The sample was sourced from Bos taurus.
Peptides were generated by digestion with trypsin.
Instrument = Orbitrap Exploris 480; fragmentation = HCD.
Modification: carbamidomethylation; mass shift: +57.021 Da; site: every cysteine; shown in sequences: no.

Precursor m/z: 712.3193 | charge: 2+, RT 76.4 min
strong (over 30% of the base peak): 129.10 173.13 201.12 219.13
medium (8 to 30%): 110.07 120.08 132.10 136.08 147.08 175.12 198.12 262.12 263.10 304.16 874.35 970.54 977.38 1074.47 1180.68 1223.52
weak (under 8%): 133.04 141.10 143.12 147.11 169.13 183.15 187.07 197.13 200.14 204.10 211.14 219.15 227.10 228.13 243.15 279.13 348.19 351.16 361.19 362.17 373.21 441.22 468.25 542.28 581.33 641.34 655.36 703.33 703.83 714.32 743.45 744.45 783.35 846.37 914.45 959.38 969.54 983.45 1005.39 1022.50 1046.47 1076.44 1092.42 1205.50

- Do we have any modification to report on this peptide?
  None.

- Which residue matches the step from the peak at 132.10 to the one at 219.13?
  A gap of 87.03 fits serine (S), residue mass 87.03.

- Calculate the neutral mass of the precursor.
  1422.624 Da. Working: subtract the proton mass 1.00728 from the m/z, then multiply by 2.

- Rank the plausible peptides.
  TVFVGHTGDCMSL
P(correct): 99%
Could also be: none in contention

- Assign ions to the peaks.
  y1: 132.10
y2: 219.13
y9: 977.38
y11: 1223.52
b2: 201.12
b3: 348.19
b6: 641.34
b9: 914.45
b10: 1074.47
b11: 1205.50
y9-H2O: 959.38
a2: 173.13
a10: 1046.47
internal FVGH: 441.22
Imm-H: 110.07
Imm-F: 120.08
Imm-C(cam): 133.04

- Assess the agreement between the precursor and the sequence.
  Theory gives m/z 712.3209; the error is then -2.2 ppm.

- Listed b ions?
  b2, b3, b6, b9, b10 and b11.

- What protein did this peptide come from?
  G protein subunit beta 3 (GNB3, A0AAA9ST18), residues 205 to 217.

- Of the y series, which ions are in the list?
  y1, y2, y9 and y11.